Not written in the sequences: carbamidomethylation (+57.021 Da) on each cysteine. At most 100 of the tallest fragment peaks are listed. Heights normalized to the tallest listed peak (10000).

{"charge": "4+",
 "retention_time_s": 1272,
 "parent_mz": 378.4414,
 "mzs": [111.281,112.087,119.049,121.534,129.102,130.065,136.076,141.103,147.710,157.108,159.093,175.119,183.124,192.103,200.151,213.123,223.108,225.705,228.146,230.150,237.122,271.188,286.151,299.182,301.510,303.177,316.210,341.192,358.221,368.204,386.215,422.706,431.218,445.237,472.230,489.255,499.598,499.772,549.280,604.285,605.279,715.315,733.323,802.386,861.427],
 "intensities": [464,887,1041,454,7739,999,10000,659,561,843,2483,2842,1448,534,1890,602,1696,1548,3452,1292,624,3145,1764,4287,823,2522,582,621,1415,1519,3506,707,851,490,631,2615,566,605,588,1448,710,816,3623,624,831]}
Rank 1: RAASYTKEDWQR [0.99]
PTMs: none; Calculated mass: 1509.7324 Da; Mass error: +2.7 ppm; Explained intensity: 70%; Bond coverage: 10 of 11; Protein match: MerR family transcriptional regulator (OGH68_20370, A0ABY6ICW9); Taxon: Streptomyces peucetius; Precursor neutral mass: 1509.736 Da
Fragment assignments: 136.08 immonium Y; 299.18 b3; 733.32 y5; 386.22 b4; 228.15 b2; 271.19 a3; 175.12 y1; 489.26 y3; 303.18 y2; 159.09 immonium W; 200.15 a2; 286.15 y2-17; 368.20 b4-18; 604.29 y4; 358.22 a4; 230.15 internal TK; 112.09 immonium R-17; 431.22 y6^2; 157.11 y1-18; 861.43 y6; 715.32 y5-18; 422.71 y6-17^2; 472.23 y3-17; 549.28 b5

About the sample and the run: Source organism: Streptomyces peucetius subsp. caesius. The enzyme used for digestion was trypsin. Spectra were acquired by HCD fragmentation; the instrument was Q Exactive HF.